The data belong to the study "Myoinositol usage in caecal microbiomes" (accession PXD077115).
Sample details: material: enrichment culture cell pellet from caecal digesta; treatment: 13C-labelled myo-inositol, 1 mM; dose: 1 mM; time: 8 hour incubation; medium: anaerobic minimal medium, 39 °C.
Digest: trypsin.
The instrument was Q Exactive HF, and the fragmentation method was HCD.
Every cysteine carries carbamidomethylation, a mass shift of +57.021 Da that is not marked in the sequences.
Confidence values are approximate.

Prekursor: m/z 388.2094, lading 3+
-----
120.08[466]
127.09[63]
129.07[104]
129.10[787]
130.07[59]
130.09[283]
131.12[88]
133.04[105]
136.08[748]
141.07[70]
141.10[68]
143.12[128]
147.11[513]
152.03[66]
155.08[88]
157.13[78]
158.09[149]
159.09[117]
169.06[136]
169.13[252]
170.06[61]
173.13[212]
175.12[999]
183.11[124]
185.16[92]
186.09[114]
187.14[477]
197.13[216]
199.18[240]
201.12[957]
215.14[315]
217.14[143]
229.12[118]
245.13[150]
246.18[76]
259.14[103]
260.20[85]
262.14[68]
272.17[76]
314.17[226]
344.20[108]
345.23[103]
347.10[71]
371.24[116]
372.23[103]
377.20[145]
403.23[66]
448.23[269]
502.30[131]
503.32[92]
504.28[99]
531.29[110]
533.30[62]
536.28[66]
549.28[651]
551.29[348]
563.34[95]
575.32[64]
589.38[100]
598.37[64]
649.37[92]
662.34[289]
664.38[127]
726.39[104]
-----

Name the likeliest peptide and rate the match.
TICDAVLKDK
Estimated probability: 99%

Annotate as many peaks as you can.
129.10 y1-H2O | 130.09 y1-NH3 | 133.04 imm(C(cam)) | 147.11 y1 | 187.14 a2 | 197.13 b2-H2O | 215.14 b2 | 262.14 y2 | 372.23 y3-H2O | 503.32 y4 | 531.29 y9^2

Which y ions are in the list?
y1, y2, y4 and y9.

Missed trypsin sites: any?
Yes, 1: after K8.

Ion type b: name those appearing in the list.
b2.

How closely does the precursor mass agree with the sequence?
The expected m/z is 388.2094, making the error 0.0 ppm.